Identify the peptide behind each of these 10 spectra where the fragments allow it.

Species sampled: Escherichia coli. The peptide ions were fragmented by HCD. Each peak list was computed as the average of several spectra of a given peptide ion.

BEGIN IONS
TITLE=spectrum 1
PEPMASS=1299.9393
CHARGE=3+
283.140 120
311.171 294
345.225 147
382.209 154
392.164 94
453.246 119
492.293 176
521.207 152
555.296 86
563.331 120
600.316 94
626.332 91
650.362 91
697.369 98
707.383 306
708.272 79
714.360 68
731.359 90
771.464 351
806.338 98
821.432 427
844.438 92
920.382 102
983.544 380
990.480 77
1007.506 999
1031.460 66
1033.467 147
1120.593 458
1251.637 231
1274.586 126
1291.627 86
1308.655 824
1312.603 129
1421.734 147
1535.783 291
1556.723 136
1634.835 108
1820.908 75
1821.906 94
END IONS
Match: LMPNVAAFNSDNPAN[+0.9840]PYMEGEVNLGMIWNGSAFVAR (prob. 95%)
Modified residues: deamidation on N15 | Chemical formula: C172H257N45O53S3 | Share of listed intensity explained: 79% | Protein match: Spermidine/putrescine-binding periplasmic protein (potD, P0AFK9) | Position in protein: 202-237 | Order not shown by the fragments: L1-V5, N9-N12, P13-E19, G20-E21, V34-R36
Fragment matches: int(NPA) at 283.140 | int(PNV) at 311.171 | y(3) at 345.225 | int(PNVA) at 382.209 | int(PYM) at 392.164 | int(PNVAA) at 453.246 | y(4) at 492.293 | int(PYME) at 521.207 | b(5) at 555.296 | y(5) at 563.331 | int(PNVAAF) at 600.316 | b(6) at 626.332 | y(6) at 650.362 | b(7) at 697.369 | y(7) at 707.383 | y(8) at 821.432 | b(8) at 844.438 | y(9)-NH3 at 990.480 | y(9) at 1007.506 | y(10) at 1120.593 | y(11) at 1251.637 | b(12) at 1274.586 | y(12)-NH3 at 1291.627 | y(12) at 1308.655 | y(13) at 1421.734 | y(14) at 1535.783 | y(15) at 1634.835 | y(17) at 1820.908 | y(17) isotope at 1821.906

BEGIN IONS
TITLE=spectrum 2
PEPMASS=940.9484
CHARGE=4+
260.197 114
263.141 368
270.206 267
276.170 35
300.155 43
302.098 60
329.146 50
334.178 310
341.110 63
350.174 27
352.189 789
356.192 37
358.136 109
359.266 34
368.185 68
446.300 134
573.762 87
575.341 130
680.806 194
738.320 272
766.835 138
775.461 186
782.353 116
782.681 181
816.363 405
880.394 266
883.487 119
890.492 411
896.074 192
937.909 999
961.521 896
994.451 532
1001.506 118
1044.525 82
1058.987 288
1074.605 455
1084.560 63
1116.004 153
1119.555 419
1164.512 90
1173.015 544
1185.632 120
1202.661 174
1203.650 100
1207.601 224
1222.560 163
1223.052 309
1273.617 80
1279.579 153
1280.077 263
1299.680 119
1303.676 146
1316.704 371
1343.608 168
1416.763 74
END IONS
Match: MFN[+0.9840]RPNRNDVDDGVQDIQN[+0.9840]DVNQLADSLESVLK (prob. 25%); MFNRPNRN[+0.9840]DVDDGVQDIQN[+0.9840]DVNQLADSLESVLK (prob. 25%); MFNRPN[+0.9840]RNDVDDGVQDIQN[+0.9840]DVNQLADSLESVLK (prob. 25%); MFN[+0.9840]RPNRNDVDDGVQDIQNDVN[+0.9840]QLADSLESVLK (prob. 5%); other (prob. 20%)
Too few site-determining ions to place the modification firmly.
Protein match: Uncharacterized protein YgaM (ygaM, P0ADQ7) | Position in protein: 1-33
Fragment matches (best match): y(2) at 260.197 | int(LAD) at 300.155 | int(NDV) at 329.146 | int(NQL) at 356.192 | y(3) at 359.266 | y(4) at 446.300 | b(9) 2+ at 573.762 | y(5) at 575.341 | b(11) 2+ at 680.806 | b(12) 2+ at 738.320 | b(13) 2+ at 766.835 | y(7) at 775.461 | b(20) 3+ at 782.681 | b(14) 2+ at 816.363 | b(15) 2+ at 880.394 | y(8) at 890.492 | b(16) 2+ at 937.909 | y(9) at 961.521 | b(17) 2+ at 994.451 | y(18) 2+ at 1001.506 | y(10) at 1074.605 | b(19) 2+ at 1116.004 | b(20)-H2O 2+ at 1164.512 | y(11)-NH3 at 1185.632 | y(11) at 1202.661 | y(11) isotope at 1203.650 | b(21) 2+ at 1223.052 | b(22) 2+ at 1280.077 | y(12)-NH3 at 1299.680 | y(12) at 1316.704

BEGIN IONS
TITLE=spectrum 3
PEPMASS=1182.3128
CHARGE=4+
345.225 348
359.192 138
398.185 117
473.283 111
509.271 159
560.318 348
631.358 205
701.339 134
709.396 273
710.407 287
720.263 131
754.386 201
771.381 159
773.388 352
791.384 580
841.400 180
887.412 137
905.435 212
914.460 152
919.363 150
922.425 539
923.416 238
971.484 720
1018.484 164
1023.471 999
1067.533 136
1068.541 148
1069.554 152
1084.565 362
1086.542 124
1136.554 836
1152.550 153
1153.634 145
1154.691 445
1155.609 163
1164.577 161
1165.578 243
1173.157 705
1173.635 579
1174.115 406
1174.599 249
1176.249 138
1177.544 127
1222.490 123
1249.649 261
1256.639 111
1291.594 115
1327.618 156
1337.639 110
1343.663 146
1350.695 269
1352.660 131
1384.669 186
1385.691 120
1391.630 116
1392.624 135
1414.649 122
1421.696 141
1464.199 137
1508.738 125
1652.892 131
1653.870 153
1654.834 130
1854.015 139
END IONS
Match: LTNFSNLDPDM[+15.9949]LN[+0.9840]KPFDPNNDYSIPYIWGATAIGVNGDAVDPK (prob. 15%); LTNFSNLDPDM[+15.9949]LNKPFDPNN[+0.9840]DYSIPYIWGATAIGVNGDAVDPK (prob. 15%); LTNFSNLDPDM[+15.9949]LNKPFDPN[+0.9840]NDYSIPYIWGATAIGVNGDAVDPK (prob. 15%); LTN[+0.9840]FSNLDPDM[+15.9949]LNKPFDPNNDYSIPYIWGATAIGVNGDAVDPK (prob. 10%); other (prob. 45%)
Too few site-determining ions to place the modification firmly.
Fragment matches (best match): y(3) at 359.192 | y(7) at 701.339 | b(7)-NH3 at 773.388 | b(8)-H2O at 887.412 | b(8) at 905.435 | y(9) at 914.460 | y(10) at 971.484 | y(11)-NH3 at 1067.533 | y(11)-NH3 isotope at 1068.541 | y(11)-NH3 2nd isotope at 1069.554 | y(11) at 1084.565 | y(12) at 1155.609 | y(13) at 1256.639 | y(15) at 1384.669 | y(15) isotope at 1385.691

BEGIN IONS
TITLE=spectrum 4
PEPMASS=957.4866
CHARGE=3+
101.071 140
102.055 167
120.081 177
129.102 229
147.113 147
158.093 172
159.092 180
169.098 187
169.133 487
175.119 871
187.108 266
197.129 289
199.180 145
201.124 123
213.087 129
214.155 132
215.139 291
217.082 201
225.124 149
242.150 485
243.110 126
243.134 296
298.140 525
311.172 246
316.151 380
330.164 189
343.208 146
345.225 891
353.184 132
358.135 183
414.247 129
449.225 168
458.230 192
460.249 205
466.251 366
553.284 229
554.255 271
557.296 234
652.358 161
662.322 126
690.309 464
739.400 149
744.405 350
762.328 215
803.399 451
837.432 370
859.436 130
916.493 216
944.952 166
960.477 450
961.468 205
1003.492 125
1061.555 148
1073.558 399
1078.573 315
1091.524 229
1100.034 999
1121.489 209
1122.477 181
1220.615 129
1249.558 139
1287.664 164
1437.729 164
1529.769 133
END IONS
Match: M[+15.9949]KDDAIIILDPVN[+0.9840]QDVITDGLNN[+0.9840]GIR (prob. 90%)
Modified residues: oxidation on M1, deamidation on N13 and deamidation on N23 | Chemical formula: C122H204N32O45S | Share of listed intensity explained: 34% | Protein match: Aspartate-semialdehyde dehydrogenase (asd, P0A9Q9) | Position in protein: 103-128 | Order not shown by the fragments: M1-I6, L9-Q14, D15-V16, G20-N22, G24-I25
Fragment matches: imm(Q) at 101.071 | y(1)-NH3 at 158.093 | y(1) at 175.119 | int(ITD) at 330.164 | y(3) at 345.225 | y(4) at 460.249 | a(6) at 662.322 | b(6) at 690.309 | b(7)-CH4SO at 739.400 | y(7) at 744.405 | b(7) at 803.399 | y(8) at 859.436 | b(8) at 916.493 | y(9) at 960.477 | y(9) isotope at 961.468 | y(10) at 1073.558 | y(12) at 1287.664 | b(13)-H2O at 1437.729

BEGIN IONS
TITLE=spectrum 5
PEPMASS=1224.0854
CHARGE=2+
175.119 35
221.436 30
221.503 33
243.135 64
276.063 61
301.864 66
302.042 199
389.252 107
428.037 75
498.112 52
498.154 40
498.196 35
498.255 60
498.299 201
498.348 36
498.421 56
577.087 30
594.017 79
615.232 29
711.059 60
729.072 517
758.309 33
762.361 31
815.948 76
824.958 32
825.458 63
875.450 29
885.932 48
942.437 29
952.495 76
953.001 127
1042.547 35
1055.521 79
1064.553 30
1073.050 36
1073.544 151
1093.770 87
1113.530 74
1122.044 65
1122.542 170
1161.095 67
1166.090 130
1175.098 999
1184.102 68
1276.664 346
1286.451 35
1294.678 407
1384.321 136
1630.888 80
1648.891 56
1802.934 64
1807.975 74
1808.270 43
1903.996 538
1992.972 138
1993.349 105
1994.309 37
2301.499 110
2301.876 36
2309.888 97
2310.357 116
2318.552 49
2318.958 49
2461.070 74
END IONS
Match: MGSTGIGN[+0.9840]GIAIPH[+79.9663]GKLEEDTLR (prob. 60%); other (prob. 40%)
Fragment matches: y(1) at 175.119 | y(3) at 389.252 | b(9)-H2O at 758.309 | y(6) at 762.361 | y(7) at 875.450 | b(11)-H2O at 942.437 | y(9)-H2O at 1042.547 | b(12)-H2O at 1055.521 | precursor-H3PO4 2+ at 1175.098

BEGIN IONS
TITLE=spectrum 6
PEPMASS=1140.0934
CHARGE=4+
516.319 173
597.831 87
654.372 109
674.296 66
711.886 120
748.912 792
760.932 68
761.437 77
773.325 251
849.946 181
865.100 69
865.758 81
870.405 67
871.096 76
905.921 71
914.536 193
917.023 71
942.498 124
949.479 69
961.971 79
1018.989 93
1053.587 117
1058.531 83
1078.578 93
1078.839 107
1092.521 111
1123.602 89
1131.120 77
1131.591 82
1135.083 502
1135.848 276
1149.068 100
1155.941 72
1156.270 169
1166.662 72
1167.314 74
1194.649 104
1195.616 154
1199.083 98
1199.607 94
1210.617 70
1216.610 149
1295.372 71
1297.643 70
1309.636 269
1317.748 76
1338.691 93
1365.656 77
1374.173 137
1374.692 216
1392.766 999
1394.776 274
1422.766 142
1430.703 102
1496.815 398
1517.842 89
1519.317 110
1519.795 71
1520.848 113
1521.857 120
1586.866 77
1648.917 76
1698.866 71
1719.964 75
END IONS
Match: MDGNKQEAALGAGAAHSEALNFIVN[+0.9840]TILAQKPELSAQLTAIGHR (prob. 85%); other (prob. 15%)
Modified residues: deamidation on N25 | Chemical formula: C197H322N58O64S | Share of listed intensity explained: 35% | Protein match: Acetate kinase (ackA, P0A6A3) | Position in protein: 48-91 | Order not shown by the fragments: M1-D2, G3-Q6, E7-L10, G11-A15, H16-L20, V24-I27, P32-E33, S35-L38, T39-R44
Fragment matches: y(6) at 654.372 | b(6) at 674.296 | y(14) 2+ at 760.932 | y(14) 2+ isotope at 761.437 | y(17) 2+ at 917.023 | b(20) 2+ at 961.971 | b(21) 2+ at 1018.989 | y(10) at 1053.587 | y(42) 4+ at 1078.578 | y(42) 4+ isotope at 1078.839 | b(22) 2+ at 1092.521 | y(21) 2+ at 1131.120 | precursor-NH3 4+ at 1135.848 | b(23) 2+ at 1149.068 | y(11) at 1166.662 | y(34) 3+ at 1167.314 | y(38) 3+ at 1295.372 | b(26)-H2O 2+ at 1297.643 | y(13) at 1392.766 | precursor 3+ at 1519.795 | y(14) at 1520.848 | y(14) isotope at 1521.857 | y(29) 2+ at 1586.866 | y(15) at 1648.917 | y(16) at 1719.964

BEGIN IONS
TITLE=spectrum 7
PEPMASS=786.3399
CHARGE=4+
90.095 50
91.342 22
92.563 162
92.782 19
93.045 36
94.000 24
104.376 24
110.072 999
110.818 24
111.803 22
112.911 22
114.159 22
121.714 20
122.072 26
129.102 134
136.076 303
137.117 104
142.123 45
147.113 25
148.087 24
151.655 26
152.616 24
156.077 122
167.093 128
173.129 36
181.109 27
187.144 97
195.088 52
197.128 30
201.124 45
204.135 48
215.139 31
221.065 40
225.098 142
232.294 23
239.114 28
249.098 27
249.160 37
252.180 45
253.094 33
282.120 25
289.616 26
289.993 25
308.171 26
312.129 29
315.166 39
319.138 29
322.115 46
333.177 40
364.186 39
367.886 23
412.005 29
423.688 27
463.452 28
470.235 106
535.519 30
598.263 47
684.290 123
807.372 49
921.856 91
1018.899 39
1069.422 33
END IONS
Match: LTN[+0.9840]HSLYLYGHCAEGDC[+57.0215]REDEHAHEGK (prob. 90%)
Modified residues: deamidation on N3 and carbamidomethylation on C17 | Chemical formula: C131H192N40O47S2 | Share of listed intensity explained: 64% | Protein match: Ferric uptake regulation protein (fur, P0A9A9) | Position in protein: 122-148 | Order not shown by the fragments: L1-T2, N3-Y9, G10-H11, C12-D16, C17-D20, E21-A23
Fragment matches: imm(H) at 110.072 | y(1)-H2O at 129.102 | imm(Y) at 136.076 | y(1) at 147.113 | y(3) 2+ at 167.093 | int(SL-CO) at 173.129 | a(2) at 187.144 | int(GH) at 195.088 | b(2)-H2O at 197.128 | int(SL) at 201.124 | y(2) at 204.135 | b(2) at 215.139 | int(HS) at 225.098 | int(N[+0.9840]H) at 253.094 | y(3)-H2O at 315.166 | y(3) at 333.177 | int(SLY) at 364.186 | y(4) at 470.235 | y(11) 2+ at 684.290 | y(7) at 807.372 | y(16) 2+ at 921.856 | y(18) 2+ at 1018.899

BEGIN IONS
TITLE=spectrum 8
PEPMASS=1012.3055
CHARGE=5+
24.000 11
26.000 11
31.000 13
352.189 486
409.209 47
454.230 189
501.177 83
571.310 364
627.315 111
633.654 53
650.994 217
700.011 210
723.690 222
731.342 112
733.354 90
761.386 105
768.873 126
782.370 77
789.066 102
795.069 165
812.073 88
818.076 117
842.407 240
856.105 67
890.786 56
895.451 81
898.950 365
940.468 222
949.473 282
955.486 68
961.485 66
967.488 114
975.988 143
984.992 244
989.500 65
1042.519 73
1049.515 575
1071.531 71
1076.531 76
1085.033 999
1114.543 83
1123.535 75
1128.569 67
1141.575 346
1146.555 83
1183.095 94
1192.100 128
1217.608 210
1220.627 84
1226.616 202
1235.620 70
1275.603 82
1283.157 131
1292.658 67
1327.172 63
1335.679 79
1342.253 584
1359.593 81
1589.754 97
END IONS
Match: LSAC[+57.0215]HNVLFTGHQAFLTAEALTSISQTTLQNLSNLEKGETC[+57.0215]PNELV (prob. 90%)
Modified residues: carbamidomethylation on C4 and carbamidomethylation on C41 | Chemical formula: C218H350N60O74S2 | Share of listed intensity explained: 69% | Protein match: D-lactate dehydrogenase (ldhA, P52643) | Position in protein: 284-329 | Order not shown by the fragments: L1-V7, T10-Q13, I24-S25, Q26-L32, S33-L35, K37-T40, P42-V46
Fragment matches: int(PNEL) at 454.230 | int(C[+57.0215]PNE) at 501.177 | y(5) at 571.310 | b(19) 3+ at 700.011 | b(20) 3+ at 723.690 | y(6) at 731.342 | b(13) 2+ at 733.354 | b(21) 3+ at 761.386 | b(14) 2+ at 768.873 | b(7) at 782.370 | b(22) 3+ at 795.069 | b(15) 2+ at 842.407 | b(25) 3+ at 890.786 | b(8) at 895.451 | b(16) 2+ at 898.950 | b(17)-H2O 2+ at 940.468 | b(17) 2+ at 949.473 | b(18)-H2O 2+ at 975.988 | b(18) 2+ at 984.992 | b(9) at 1042.519 | b(19) 2+ at 1049.515 | y(19)-NH3 2+ at 1071.531 | b(20)-NH3 2+ at 1076.531 | b(20) 2+ at 1085.033 | b(21) 2+ at 1141.575 | y(10) at 1146.555 | b(22)-H2O 2+ at 1183.095 | b(22) 2+ at 1192.100 | b(23)-H2O 2+ at 1226.616 | b(23) 2+ at 1235.620 | y(11) at 1275.603 | b(24)-H2O 2+ at 1283.157 | b(25)-NH3 2+ at 1327.172 | b(25) 2+ at 1335.679 | y(14) at 1589.754

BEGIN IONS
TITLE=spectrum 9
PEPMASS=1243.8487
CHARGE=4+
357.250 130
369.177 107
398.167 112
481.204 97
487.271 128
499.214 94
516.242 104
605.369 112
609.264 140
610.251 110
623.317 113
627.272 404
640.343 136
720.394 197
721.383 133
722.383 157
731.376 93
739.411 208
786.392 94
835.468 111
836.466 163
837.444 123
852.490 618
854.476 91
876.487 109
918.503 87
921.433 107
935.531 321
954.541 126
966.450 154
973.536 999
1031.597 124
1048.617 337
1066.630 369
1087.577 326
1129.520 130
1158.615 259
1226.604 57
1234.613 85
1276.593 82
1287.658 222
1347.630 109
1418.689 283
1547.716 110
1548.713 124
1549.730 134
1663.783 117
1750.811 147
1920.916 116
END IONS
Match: LVGQNQVITIPEGN[+0.9840]TQPLEYFAAEYQM[+15.9949]GLSNMMEANPGVDTFLPK (prob. 90%)
Modified residues: deamidation on N14 and oxidation on M27 | Chemical formula: C220H339N53O72S3 | Share of listed intensity explained: 65% | Protein match: Probable L,D-transpeptidase YbiS (ybiS, P0AAX8) | Position in protein: 36-80 | Order not shown by the fragments: L1-Q6, T9-I10, P11-M27, G28-L29, G38-V39, T41-F42, L43-K45
Fragment matches: y(3) at 357.250 | int(PGVD) at 369.177 | y(9) 2+ at 487.271 | y(5) at 605.369 | b(6)-NH3 at 623.317 | b(6) at 640.343 | y(6) at 720.394 | b(7)-NH3 at 722.383 | b(7) at 739.411 | b(8)-NH3 at 835.468 | b(8) at 852.490 | y(8) at 876.487 | b(9)-H2O at 935.531 | y(9) at 973.536 | b(10)-H2O at 1048.617 | b(10) at 1066.630 | y(10) at 1087.577 | y(11) at 1158.615 | y(12) at 1287.658 | y(13) at 1418.689 | y(14) at 1549.730 | y(15) at 1663.783 | y(16) at 1750.811 | y(18) at 1920.916

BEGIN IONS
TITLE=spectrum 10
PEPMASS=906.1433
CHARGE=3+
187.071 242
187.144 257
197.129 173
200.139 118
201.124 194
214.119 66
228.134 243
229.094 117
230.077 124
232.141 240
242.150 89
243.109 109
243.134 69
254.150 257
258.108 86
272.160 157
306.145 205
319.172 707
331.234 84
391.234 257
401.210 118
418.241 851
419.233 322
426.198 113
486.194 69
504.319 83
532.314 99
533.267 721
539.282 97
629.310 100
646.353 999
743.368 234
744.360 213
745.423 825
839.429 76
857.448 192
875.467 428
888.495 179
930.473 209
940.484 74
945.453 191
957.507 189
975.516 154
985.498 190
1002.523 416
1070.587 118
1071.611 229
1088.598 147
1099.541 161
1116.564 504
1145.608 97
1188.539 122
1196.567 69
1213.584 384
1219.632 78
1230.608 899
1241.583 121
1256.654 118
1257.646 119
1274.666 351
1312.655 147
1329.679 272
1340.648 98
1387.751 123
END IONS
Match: LTGFLNN[+0.9840]ITLGELVNNQEVLDVSGR (prob. 50%); LTGFLN[+0.9840]NITLGELVNNQEVLDVSGR (prob. 50%)
Too few site-determining ions to place the modification firmly.
Protein match: HTH-type transcriptional regulator IscR (iscR, P0AGK8) | Position in protein: 117-141
Fragment matches (best match): int(GE) at 187.071 | a(2) at 187.144 | b(2)-H2O at 197.129 | int(LN-CO) at 200.139 | int(VN) at 214.119 | int(LN) at 228.134 | int(NN) at 229.094 | int(NN[+0.9840]) at 230.077 | y(2) at 232.141 | int(NQ) at 243.109 | int(EL) at 243.134 | b(3)-H2O at 254.150 | int(QE) at 258.108 | b(3) at 272.160 | int(TGF) at 306.145 | y(3) at 319.172 | a(4) at 391.234 | y(4) at 418.241 | b(4) at 419.233 | int(NNQE) at 486.194 | a(5) at 504.319 | b(5) at 532.314 | y(5) at 533.267 | b(6) at 646.353 | b(7)-H2O at 743.368 | b(7)-NH3 at 744.360 | y(7) at 745.423 | b(8)-NH3 at 857.448 | b(9)-H2O at 957.507 | b(9) at 975.516 | y(9)-NH3 at 985.498 | y(9) at 1002.523 | b(10)-H2O at 1070.587 | b(10) at 1088.598 | y(10)-NH3 at 1099.541 | y(10) at 1116.564 | y(11)-NH3 at 1213.584 | y(11) at 1230.608 | b(12)-H2O at 1256.654 | b(12)-NH3 at 1257.646 | b(12) at 1274.666 | y(12)-NH3 at 1312.655 | y(12) at 1329.679 | b(13) at 1387.751